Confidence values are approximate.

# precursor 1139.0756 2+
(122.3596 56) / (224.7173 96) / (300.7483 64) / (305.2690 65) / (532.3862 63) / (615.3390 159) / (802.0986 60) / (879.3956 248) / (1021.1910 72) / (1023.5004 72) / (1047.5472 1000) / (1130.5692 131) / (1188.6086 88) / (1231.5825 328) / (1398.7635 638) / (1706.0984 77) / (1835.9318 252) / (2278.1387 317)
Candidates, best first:
* VVQDGNEHPIIGLDNEALSTR: 60%
Neutral mass: 2276.137 Da
Peak assignments: 1398.7635 (y_13), 1835.9318 (y_17), 879.3956 (b_8), 1130.5692 (parent-NH3 2+), 1188.6086 (y_11)

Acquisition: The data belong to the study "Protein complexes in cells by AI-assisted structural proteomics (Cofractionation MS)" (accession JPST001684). Sample: Bacillus subtilis subsp. subtilis str. 168. Enzyme: trypsin. MS used: Q Exactive.